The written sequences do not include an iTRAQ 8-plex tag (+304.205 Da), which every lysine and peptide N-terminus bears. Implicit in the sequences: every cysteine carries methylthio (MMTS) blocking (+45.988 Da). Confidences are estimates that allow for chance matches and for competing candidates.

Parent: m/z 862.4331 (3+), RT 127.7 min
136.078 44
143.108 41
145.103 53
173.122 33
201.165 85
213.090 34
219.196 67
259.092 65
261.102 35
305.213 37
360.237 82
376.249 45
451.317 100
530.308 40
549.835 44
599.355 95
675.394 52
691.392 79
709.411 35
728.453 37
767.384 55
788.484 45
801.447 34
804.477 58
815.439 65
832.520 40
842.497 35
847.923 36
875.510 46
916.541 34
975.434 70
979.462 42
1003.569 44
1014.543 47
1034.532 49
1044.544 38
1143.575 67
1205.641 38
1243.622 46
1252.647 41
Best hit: AFEDPDIIHVDDTVDPVRDL (prob. 0.65)
Measured neutral mass: 2584.277 Da
Marked peaks: 599.36 is y5; 1243.62 is y11; 376.25 is b1; 767.38 is b4; 979.46 is b6; 1205.64 is b8; 305.21 is tag ion

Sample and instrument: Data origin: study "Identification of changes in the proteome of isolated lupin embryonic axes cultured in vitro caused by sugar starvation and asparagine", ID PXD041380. Organisms in this study: Lupinus albus and Lupinus mutabilis. The study asks how sugar starvation and asparagine feeding change the proteome of lupin embryonic axes, with a focus on lipid breakdown, peroxisomes and autophagy. Embryonic axes of white lupin and Andean lupin were isolated from imbibed seeds and cultured for 96 h in the dark on Heller medium with or without 60 mM sucrose, each with or without 35 mM asparagine. Proteins were compared by multiplexed iTRAQ labelling in three independent experiments. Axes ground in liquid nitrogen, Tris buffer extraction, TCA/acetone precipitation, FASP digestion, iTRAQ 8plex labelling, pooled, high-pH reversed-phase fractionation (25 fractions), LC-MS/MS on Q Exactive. enzyme=trypsin. The instrument in this experiment was Q Exactive.